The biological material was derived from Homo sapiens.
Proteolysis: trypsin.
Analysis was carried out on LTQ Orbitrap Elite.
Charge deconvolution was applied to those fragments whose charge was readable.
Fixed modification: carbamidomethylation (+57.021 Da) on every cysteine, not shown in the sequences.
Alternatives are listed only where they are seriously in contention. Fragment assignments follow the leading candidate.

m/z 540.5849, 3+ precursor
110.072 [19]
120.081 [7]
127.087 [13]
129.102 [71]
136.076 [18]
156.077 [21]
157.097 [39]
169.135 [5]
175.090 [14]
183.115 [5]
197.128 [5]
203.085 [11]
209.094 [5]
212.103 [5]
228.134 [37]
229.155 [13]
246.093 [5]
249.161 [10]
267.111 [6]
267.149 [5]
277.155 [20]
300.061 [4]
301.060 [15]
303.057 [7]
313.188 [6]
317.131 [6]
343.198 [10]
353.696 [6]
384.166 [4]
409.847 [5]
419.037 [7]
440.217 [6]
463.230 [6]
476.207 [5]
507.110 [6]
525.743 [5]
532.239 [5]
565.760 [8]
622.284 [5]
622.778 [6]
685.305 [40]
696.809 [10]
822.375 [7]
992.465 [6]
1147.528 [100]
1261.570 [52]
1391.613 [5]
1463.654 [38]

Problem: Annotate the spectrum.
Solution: 156.077 = y1 +H, 384.166 = y4 +GGN, 685.305 = y7 +PFG, 476.207 = y9++ +EH, 525.743 = y10++ +V, 1147.528 = y11 +P, 1261.570 = y12 +N, 696.809 = y13++ +M, 1463.654 = y14 +A, 157.097 = b2 +GV, 228.134 = b3 +A, 565.760 = y11-NH3++, 622.284 = y12-H2O++, 622.778 = y12-NH3++, 129.102 = a2, 169.135 = internal PV-CO, 175.090 = internal AM-CO, 197.128 = internal PV, 203.085 = internal AM, 212.103 = internal NP, 246.093 = internal MN, 267.111 = internal EH, 317.131 = internal AMN, 440.217 = internal NPVE, 463.230 = internal PVEH, 110.072 = imm. H, 120.081 = imm. F

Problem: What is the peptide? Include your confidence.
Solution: GVAMNPVEHPFGGGNH
Chance of being right: 99%

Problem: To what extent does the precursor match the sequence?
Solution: The calculated m/z comes out at 540.5843, for an error of +1.1 ppm.